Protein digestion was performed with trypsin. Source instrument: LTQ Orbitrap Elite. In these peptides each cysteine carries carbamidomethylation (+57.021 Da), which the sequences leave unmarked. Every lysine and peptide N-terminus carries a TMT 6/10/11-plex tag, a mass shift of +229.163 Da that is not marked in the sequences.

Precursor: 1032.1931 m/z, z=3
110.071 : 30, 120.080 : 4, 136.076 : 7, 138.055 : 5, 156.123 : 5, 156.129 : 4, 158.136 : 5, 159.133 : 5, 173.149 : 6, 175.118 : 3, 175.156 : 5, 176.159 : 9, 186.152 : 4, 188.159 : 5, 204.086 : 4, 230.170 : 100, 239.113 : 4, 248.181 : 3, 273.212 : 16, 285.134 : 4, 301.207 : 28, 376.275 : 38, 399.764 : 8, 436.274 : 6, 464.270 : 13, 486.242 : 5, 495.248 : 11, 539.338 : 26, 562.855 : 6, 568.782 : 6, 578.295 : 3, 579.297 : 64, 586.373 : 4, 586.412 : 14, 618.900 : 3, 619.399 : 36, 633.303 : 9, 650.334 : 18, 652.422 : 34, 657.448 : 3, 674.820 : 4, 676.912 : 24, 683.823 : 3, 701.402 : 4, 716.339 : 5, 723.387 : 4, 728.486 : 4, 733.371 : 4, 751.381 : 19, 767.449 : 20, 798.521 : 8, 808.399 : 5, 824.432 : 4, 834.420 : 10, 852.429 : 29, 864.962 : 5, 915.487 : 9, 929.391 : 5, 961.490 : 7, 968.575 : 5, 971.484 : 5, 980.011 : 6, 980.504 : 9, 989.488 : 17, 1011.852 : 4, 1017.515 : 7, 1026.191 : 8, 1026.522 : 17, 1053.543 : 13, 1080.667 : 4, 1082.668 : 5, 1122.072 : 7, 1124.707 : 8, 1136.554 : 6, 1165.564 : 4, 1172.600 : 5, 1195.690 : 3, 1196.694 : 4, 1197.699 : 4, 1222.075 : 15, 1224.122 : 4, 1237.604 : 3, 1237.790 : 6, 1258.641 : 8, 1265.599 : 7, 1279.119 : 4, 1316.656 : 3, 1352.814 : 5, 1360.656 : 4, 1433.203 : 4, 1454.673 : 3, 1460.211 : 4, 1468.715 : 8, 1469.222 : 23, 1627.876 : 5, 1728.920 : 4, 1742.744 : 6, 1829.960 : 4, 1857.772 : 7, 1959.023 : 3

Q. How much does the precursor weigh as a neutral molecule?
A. Mass (neutral) 3093.557 Da, computed as (m/z − 1.00728) × 3.

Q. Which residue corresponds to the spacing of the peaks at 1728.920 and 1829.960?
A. Spacing 101.040 -> threonine (T), residue mass 101.048.

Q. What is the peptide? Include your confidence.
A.
1. AYDATTHFETTCDDIKDIYK (99%)

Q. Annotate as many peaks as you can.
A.
110.071 imm. H
120.080 imm. F
136.076 imm. Y
230.170 tag ion
239.113 int. TH
273.212 a1+
285.134 int. HF
301.207 b1+
376.275 y1+
436.274 a2+
464.270 b2+
486.242 b7-H2O++
495.248 b7++
539.338 y2+
562.855 y5++
568.782 b8++
579.297 b3+
586.373 int. DIK
619.399 y6++
633.303 b9++
650.334 b4+
652.422 y3+
674.820 b10-H2O++
676.912 y7++
683.823 b10++
701.402 int. DDIK
723.387 a5+
733.371 b5-H2O+
751.381 b5+
767.449 y4+
824.432 a6+
834.420 b6-H2O+
852.429 b6+
864.962 y10++
915.487 y11++
929.391 b14++
961.490 a7+
971.484 b7-H2O+
980.011 y12++
989.488 b7+
1026.191 precursor-H2O+++
1026.522 precursor-NH3+++
1053.543 y13++
1122.072 y14++
1124.707 y5+
1136.554 b8+
1172.600 y15++
1222.075 b17++
1237.604 a9+
1237.790 y6+
1258.641 y17++
1265.599 b9+
1352.814 y7+
1627.876 y9+
1728.920 y10+
1742.744 b13+
1829.960 y11+
1857.772 b14+
1959.023 y12+

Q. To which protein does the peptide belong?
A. Rab GDP dissociation inhibitor beta (Gdi2, P50399), residues 403 to 422.